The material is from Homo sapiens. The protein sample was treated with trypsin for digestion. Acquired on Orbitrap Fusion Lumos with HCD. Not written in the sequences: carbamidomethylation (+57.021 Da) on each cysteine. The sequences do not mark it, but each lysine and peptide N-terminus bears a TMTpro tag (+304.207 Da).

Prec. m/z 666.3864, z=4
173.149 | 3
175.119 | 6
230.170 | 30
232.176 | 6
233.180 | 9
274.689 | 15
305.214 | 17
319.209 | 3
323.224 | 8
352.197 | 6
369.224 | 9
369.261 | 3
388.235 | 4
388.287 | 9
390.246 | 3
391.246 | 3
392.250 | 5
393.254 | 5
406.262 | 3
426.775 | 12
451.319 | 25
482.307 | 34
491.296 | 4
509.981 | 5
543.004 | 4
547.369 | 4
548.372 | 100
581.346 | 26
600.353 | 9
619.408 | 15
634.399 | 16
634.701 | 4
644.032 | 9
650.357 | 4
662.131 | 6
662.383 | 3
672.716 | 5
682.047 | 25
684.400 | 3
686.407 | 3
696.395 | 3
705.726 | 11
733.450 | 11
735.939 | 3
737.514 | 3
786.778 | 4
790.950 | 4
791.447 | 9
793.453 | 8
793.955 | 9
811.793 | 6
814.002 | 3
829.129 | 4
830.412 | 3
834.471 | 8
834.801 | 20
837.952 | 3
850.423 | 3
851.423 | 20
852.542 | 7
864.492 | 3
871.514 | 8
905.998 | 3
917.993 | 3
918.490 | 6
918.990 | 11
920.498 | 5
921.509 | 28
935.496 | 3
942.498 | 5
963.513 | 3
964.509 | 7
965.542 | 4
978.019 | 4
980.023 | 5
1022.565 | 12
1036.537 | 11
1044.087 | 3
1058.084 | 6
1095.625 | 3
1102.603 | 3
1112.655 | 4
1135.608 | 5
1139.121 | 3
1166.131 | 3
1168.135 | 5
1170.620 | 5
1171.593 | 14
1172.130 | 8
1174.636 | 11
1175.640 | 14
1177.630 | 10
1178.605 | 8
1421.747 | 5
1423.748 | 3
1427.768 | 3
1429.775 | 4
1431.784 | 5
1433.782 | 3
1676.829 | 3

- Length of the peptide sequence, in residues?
  Length: 13 residues.

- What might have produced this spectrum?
  KDENKVDGMNAPK 99%

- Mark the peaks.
  y2++ = 274.689; cleaved tag = 305.214; b1++ = 369.261; b2++ = 426.775; y1 = 451.319; b3++ = 491.296; b5+++ = 509.981; b6+++ = 543.004; y2 = 548.372; b7+++ = 581.346; b8+++ = 600.353; y3 = 619.408; b9+++ = 644.032; p-NH3++++ = 662.131; p-NH3++++ isotope = 662.383; b10+++ = 682.047; b11+++ = 705.726; y4 = 733.450; b1 = 737.514; b6++ = 814.002; b2 = 852.542; y5 = 864.492; b7++ = 871.514; y11++ = 905.998; y6 = 921.509; y12++ = 963.513; b9++ = 965.542; b10++ = 1022.565; y7 = 1036.537; b11++ = 1058.084; b4 = 1095.625; y8 = 1135.608

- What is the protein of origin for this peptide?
  Eukaryotic translation initiation factor 4B (EIF4B, P23588), residues 525 to 537.

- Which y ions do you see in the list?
  y1, y2, y3, y4, y5, y6, y7, y8, y11 and y12.